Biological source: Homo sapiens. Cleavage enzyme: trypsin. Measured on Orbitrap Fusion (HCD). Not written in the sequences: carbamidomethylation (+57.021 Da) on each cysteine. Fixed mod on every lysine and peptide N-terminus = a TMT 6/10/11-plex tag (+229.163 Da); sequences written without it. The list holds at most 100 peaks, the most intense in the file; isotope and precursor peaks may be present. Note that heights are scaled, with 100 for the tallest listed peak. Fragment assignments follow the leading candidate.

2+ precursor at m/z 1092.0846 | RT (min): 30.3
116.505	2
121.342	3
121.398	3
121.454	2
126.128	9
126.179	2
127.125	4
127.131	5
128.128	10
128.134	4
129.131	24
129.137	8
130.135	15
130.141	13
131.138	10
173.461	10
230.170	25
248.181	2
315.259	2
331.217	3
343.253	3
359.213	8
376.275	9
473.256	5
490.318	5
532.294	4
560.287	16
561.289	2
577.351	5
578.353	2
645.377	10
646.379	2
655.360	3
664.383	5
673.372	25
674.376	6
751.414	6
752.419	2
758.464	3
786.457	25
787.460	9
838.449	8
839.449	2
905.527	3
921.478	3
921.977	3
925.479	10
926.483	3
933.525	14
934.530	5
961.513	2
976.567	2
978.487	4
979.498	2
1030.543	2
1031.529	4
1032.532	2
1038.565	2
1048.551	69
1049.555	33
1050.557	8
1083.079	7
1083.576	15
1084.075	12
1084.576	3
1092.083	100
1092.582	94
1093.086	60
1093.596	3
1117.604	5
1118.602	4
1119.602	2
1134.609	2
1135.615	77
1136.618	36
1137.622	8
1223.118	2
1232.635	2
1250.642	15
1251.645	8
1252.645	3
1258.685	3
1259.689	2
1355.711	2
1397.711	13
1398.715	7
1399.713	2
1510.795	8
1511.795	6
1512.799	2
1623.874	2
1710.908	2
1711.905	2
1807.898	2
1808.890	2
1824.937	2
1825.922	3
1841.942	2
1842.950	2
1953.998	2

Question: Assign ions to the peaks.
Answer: y1 +K 376.275 | y2 +N 490.318 | y3 +S 577.351 | y4 +S 664.383 | y5 +S 751.414 | y6 +S 838.449 | y7 +S 925.479 | y8 +L 1038.565 | y9 +P 1135.615 | y10 +D 1250.642 | y11 +F 1397.711 | y12 +L 1510.795 | y13 +L 1623.874 | y14 +S 1710.908 | b1 +E 359.213 | b2 +N 473.256 | b3 +S 560.287 | b4 +L 673.372 | b5 +L 786.457 | b6 +F 933.525 | b7 +D 1048.551 | b9 +PL 1258.685 | b15 1807.898 | y9-H2O 1117.604 | y10-H2O 1232.635 | b4-H2O 655.360 | b7-H2O 1030.543 | b7-NH3 1031.529 | a1 331.217 | a3 532.294 | a4 645.377 | a5 758.464 | a6 905.527 | precursor-H2O 2+ 1083.079 | precursor-NH3 2+ 1083.576 | precursor 2+ 1092.083 | intact tag 230.170 | reporter ion 126.128 | reporter ion 127.125 | reporter ion 127.131 | reporter ion 128.128 | reporter ion 128.134 | reporter ion 129.131 | reporter ion 129.137 | reporter ion 130.135 | reporter ion 130.141 | reporter ion 131.138 | b3 iso1 561.289 | y3 iso1 578.353 | a4 iso1 646.379 | b4 iso1 674.376 | y5 iso1 752.419 | b5 iso1 787.460 | y6 iso1 839.449 | y7 iso1 926.483 | b6 iso1 934.530 | b7-NH3 iso1 1032.532 | b7 iso1 1049.555 | b7 iso2 1050.557 | precursor-NH3 2+ iso1 1084.075 | precursor-NH3 2+ iso2 1084.576 | precursor 2+ iso1 1092.582 | precursor 2+ iso2 1093.086 | precursor 2+ iso3 1093.596 | y9-H2O iso1 1118.602 | y9-H2O iso2 1119.602 | y9 iso1 1136.618 | y9 iso2 1137.622 | y10 iso1 1251.645 | y10 iso2 1252.645 | b9 iso1 1259.689 | y11 iso1 1398.715 | y11 iso2 1399.713 | y12 iso1 1511.795 | y12 iso2 1512.799 | y14 iso1 1711.905 | b15 iso1 1808.890

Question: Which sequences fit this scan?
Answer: ENSLLFDPLSSSSSNK, secure, 99%

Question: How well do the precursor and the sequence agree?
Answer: The m/z should be 1092.0834 in theory, so the error is +1.1 ppm.

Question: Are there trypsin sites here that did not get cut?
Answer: No.